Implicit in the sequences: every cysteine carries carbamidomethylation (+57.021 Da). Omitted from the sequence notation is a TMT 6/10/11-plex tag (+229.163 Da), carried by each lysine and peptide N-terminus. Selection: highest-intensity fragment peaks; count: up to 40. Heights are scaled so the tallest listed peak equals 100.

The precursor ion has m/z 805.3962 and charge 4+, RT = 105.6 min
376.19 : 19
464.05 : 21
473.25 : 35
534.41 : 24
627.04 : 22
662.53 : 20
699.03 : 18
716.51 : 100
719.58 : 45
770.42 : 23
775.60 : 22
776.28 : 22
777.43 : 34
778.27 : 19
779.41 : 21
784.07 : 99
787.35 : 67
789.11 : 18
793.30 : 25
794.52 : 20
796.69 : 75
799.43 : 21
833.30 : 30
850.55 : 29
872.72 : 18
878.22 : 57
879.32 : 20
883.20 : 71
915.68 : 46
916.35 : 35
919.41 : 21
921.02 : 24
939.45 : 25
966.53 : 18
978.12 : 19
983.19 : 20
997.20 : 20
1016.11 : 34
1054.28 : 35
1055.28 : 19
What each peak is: y_4 464.05 | b_7²⁺ 534.41 | b_10²⁺ 719.58 | b_11²⁺ 776.28 | y_14²⁺ 777.43 | b_12²⁺ 833.30 | b_13²⁺ 883.20 | b_6 or b_14²⁺ 939.45 | b_15²⁺ or y_8 997.20 | y_9 1054.28 | y_9+i 1055.28
Putative IDs:
1. HTEIDNQWAILDVLDTAGQEEFSAMR: 90%
Calculated monoisotopic mass: 3217.5553 Da; Mass error: +0.1 ppm; Matched intensity: 26%; Bonds covered: 7 of 25; From protein: Ras-related protein M-Ras (Mras, O08989)

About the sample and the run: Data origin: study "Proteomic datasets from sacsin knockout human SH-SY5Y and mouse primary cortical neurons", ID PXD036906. Organism of origin: Mus musculus. For digestion, trypsin was used. Fragmentation | CID. Fragment m/z values are accurate only to about 0.5.